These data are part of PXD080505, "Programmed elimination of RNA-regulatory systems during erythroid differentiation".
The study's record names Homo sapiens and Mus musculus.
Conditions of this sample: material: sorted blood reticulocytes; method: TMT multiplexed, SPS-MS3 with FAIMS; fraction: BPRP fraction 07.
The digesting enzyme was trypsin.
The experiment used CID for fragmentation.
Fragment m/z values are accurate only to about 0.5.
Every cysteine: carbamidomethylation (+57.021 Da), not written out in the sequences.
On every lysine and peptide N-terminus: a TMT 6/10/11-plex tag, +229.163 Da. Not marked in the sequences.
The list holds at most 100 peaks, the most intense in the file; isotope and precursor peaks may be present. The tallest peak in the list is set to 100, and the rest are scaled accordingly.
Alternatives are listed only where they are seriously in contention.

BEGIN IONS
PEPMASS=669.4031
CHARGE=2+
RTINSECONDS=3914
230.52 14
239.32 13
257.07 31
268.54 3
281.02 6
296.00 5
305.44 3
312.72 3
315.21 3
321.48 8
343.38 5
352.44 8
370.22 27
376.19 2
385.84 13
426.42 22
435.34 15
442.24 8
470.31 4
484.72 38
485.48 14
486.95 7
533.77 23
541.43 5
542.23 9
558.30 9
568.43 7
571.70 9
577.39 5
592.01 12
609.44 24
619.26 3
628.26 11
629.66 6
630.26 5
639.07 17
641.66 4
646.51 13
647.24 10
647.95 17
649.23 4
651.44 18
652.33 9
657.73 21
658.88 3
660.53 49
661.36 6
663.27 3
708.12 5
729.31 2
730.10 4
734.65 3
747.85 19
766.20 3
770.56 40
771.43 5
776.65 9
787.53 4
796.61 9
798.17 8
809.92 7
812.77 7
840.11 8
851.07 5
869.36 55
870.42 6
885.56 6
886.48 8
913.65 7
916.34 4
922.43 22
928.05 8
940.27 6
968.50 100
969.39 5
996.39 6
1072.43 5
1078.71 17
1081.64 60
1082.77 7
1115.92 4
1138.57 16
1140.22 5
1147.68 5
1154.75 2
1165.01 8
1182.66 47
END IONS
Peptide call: LQAVEVVITH (prob. 99%)
Modified residues: only the fixed ones
Formula: C58[13C]4H105N14[15N]O17
Theoretical neutral mass: 1336.7917 Da
Share of listed intensity explained: 42%
Bonds covered: 7 of 9
Specificity: one end was not made by the enzyme
Labelled peaks:
  257.07 y2+
  315.21 a1+
  343.38 b1+
  370.22 y3+
  542.23 b3+
  568.43 y5+
  660.53 precursor-H2O++
  770.56 b5+
  771.43 b5+ iso1
  796.61 y7+
  869.36 b6+
  870.42 b6+ iso1
  968.50 b7+
  969.39 b7+ iso1
  1081.64 b8+
  1082.77 b8+ iso1
  1182.66 b9+